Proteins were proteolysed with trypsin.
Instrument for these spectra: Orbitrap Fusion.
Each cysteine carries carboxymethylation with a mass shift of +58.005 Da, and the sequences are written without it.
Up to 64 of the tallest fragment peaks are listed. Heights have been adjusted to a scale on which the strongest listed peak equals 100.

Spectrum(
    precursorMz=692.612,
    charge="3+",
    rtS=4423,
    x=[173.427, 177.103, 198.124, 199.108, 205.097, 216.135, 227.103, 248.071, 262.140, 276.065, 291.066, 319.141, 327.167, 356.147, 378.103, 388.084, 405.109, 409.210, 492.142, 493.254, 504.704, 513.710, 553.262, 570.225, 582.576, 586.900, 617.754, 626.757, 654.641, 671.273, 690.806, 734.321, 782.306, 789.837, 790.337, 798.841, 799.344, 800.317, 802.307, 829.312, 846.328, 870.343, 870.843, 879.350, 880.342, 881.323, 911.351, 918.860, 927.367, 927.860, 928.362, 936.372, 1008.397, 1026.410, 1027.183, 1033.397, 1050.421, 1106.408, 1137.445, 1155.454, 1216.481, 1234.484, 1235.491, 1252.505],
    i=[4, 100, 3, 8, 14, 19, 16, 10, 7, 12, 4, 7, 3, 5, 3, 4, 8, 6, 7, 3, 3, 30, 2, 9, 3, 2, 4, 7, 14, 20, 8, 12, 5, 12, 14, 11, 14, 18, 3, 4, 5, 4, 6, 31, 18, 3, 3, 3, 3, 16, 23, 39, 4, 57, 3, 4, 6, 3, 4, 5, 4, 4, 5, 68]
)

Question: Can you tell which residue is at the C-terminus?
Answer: K = lysine.

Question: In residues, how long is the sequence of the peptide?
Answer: A total of 17 residues.

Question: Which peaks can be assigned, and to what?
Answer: 262.140 -> y(2) +DK; 409.210 -> y(3) +F; 570.225 -> y(4) +C; 671.273 -> y(5) +T; 800.317 -> y(6) +E; 1026.410 -> y(8) +PE; 513.710 -> y(8)++; 1155.454 -> y(9) +E; 1252.505 -> y(10) +P; 626.757 -> y(10)++; 690.806 -> y(11)++ +K; 734.321 -> y(12)++ +S; 798.841 -> y(13)++ +E; 879.350 -> y(14)++ +C; 936.372 -> y(15)++ +N; 205.097 -> b(2) +GF; 319.141 -> b(3) +N; 1050.421 -> b(9); 782.306 -> y(6)-H2O; 911.351 -> y(7)-H2O; 1008.397 -> y(8)-H2O; 504.704 -> y(8)-H2O++; 1137.445 -> y(9)-H2O; 1235.491 -> y(10)-NH3; 617.754 -> y(10)-H2O++; 789.837 -> y(13)-H2O++; 870.343 -> y(14)-H2O++; 870.843 -> y(14)-NH3++; 927.367 -> y(15)-H2O++; 927.860 -> y(15)-NH3++; 1033.397 -> b(9)-NH3; 177.103 -> a(2); 198.124 -> int(SK-H2O); 199.108 -> int(PE-CO); 216.135 -> int(SK); 227.103 -> int(PE); 248.071 -> int(NC-CO); 276.065 -> int(NC); 291.066 -> int(CE); 356.147 -> int(EPE); 405.109 -> int(NCE); 492.142 -> int(NCES); 790.337 -> y(13)-H2O++ 13C; 799.344 -> y(13)++ 13C; 928.362 -> y(15)-NH3++ 13C

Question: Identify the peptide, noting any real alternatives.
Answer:
- GFNCESKPEPEETCFDK: confident, 99%

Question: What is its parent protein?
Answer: Fibronectin (Fn1, P11276), residues 85 to 101.